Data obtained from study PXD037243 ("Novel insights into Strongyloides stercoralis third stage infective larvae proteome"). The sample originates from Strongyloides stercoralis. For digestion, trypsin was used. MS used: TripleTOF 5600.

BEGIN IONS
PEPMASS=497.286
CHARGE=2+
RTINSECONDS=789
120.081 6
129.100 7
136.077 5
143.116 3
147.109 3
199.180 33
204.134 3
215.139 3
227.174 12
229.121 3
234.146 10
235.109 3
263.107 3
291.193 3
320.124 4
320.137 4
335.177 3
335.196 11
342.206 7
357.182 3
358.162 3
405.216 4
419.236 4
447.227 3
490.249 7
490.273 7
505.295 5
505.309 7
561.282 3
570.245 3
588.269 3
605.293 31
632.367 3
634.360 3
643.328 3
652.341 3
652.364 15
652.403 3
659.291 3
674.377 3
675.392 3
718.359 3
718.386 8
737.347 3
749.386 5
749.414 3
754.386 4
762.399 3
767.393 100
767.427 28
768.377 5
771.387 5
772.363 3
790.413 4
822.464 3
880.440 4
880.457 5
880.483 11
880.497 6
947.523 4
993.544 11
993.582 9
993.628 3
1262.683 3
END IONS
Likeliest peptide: LIDFGLTSK [secure, 99%]
Modified residues: none; Formula: C46H76N10O14; Calculated monoisotopic mass: 992.5542 Da; Matched intensity: 48%; Cleavages seen: 6 of 8; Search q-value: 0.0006
Annotated peaks: 234.146: y(2) | 335.196: y(3) | 505.295: y(5) | 652.364: y(6) | 767.393: y(7) | 880.483: y(8) | 227.174: b(2) | 342.206: b(3) | 634.360: y(6)-H2O | 749.386: y(7)-H2O | 199.180: a(2) | 215.139: int LT | 229.121: int ID | 320.124: int DFG | 120.081: Imm-F